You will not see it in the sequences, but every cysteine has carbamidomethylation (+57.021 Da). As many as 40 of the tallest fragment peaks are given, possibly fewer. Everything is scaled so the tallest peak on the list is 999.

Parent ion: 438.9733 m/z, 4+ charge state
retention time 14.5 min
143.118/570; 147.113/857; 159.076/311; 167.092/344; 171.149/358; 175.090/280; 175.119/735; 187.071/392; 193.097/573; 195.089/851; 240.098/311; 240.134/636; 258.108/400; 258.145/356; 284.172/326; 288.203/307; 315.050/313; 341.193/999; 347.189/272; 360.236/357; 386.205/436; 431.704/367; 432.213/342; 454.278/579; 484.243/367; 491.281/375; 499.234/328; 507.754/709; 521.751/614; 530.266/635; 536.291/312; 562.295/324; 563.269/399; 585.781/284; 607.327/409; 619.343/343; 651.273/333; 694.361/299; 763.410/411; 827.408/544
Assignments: 147.11 y1, 284.17 y2, 341.19 y3, 454.28 y4, 258.15 b2, 386.21 b3, 347.19 b6(2+), 521.75 b9(2+), 585.78 b10(2+), 240.13 b2-H2O, 431.70 b8-NH3(2+)
Shortlist: {"KEQLGHEGYQEIGHK": "very high"}
PTMs: none
Formula: C76H117N23O25
Calculated mass: 1751.8591 Da
Mass error: +2.8 ppm
Explained intensity: 32%
Measured neutral mass: 1751.864 Da
Order not shown by the fragments: K1-E2, L4-H6, E7-Y9

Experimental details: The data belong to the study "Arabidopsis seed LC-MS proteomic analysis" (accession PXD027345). The sample analysed here came from Arabidopsis thaliana. Protease for the digest: trypsin. Fragmentation by HCD; spectra measured on Q Exactive HF.